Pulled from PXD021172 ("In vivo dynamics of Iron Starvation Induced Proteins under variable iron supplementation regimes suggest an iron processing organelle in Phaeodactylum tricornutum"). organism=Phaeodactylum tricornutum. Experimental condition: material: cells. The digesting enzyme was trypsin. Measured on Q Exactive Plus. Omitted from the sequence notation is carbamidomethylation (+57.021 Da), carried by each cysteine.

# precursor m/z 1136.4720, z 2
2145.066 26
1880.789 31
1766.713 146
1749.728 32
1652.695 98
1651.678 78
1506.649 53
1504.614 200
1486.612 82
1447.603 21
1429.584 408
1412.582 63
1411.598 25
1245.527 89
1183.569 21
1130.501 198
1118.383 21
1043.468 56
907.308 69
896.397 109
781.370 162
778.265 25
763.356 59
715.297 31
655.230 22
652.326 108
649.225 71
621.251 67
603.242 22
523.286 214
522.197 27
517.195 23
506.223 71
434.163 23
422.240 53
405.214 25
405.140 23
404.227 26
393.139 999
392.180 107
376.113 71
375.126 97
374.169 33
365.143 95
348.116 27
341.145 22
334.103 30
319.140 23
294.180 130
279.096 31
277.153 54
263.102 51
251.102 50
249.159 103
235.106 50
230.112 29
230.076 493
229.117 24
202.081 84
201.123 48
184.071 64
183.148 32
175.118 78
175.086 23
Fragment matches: 294.180 = y2 +FK | 422.240 = y3 +Q | 523.286 = y4 +T | 652.326 = y5 +E | 781.370 = y6 +E | 896.397 = y7 +D | 1043.468 = y8 +F | 1130.501 = y9 +S | 1245.527 = y10 +D | 1447.603 = y11 +W[Oxidation] | 1504.614 = y12 +G | 1651.678 = y13 +F | 1766.713 = y14 +D | 230.076 = b2 +ND | 393.139 = b3 +Y | 506.223 = b4 +I | 621.251 = b5 +D | 277.153 = y2-NH3 | 404.227 = y3-H2O | 405.214 = y3-NH3 | 763.356 = y6-H2O | 1429.584 = y11-H2O | 715.297 = y11-H2O++ | 1486.612 = y12-H2O | 375.126 = b3-H2O | 376.113 = b3-NH3 | 603.242 = b5-H2O | 202.081 = a2 | 365.143 = a3 | 201.123 = int(ID-CO) | 229.117 = int(ID) | 230.112 = int(TQ) | 235.106 = int(SF) | 251.102 = int(DY-CO) | 263.102 = int(DF) | 279.096 = int(DY) | 392.180 = int(DYI) | 405.140 = int(W[Oxidation]DS) | 522.197 = int(DFGW[Oxidation])
Suggested sequence: NDYIDFGW[Oxidation]DSFDEETQFK
Confidence: 0.90
Competing matches: -
PTMs: oxidation on W8
Calculated mass: 2270.9280 Da
Mass error: +0.6 ppm
Explained intensity: 82%
Cleavages seen: 15 of 17